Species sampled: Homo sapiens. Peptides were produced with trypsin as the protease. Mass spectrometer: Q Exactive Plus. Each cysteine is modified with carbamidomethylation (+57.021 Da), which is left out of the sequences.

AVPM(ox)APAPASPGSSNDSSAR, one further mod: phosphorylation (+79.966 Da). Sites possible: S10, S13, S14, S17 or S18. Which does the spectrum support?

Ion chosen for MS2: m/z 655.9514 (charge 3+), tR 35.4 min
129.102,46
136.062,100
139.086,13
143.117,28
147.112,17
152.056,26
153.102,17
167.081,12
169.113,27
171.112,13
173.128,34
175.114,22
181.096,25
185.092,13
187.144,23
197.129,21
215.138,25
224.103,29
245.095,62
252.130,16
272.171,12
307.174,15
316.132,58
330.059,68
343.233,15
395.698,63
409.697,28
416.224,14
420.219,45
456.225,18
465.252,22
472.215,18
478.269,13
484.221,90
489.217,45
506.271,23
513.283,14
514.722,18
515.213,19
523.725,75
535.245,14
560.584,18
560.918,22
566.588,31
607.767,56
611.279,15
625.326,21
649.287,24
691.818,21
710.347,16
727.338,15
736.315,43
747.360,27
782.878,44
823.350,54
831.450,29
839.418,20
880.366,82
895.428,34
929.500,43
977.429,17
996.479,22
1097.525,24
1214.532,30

Checked against y10++ at 489.217, y8 at 823.350 and y9 at 880.366: S10 fits, no fit for S13. S10 fits y10++ at 489.217, y8 at 823.350 and y9 at 880.366; the alternative, S14, fails to. Fits S10, not S17: y4 at 420.219, y8 at 823.350 and y9 at 880.366. The site of modification is S10; the peptide is AVPM(ox)APAPAS(ph)PGSSNDSSAR.

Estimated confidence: 0.99
Assignments: a2 = 143.12 | b2-H2O = 153.10 | b2 = 171.11 | internal PM(ox)A = 316.13 | y4 = 420.22 | internal PM(ox)APA = 484.22 | y10++ = 489.22 | y11-H3PO4++ = 523.73 | y5 = 535.25 | y13-H3PO4++ = 607.77 | y6 = 649.29 | y15-H3PO4++ = 691.82 | y16-H3PO4++ = 727.34 | y7 = 736.32 | y8 = 823.35 | y9 = 880.37 | y10 = 977.43 | y13-H3PO4 = 1214.53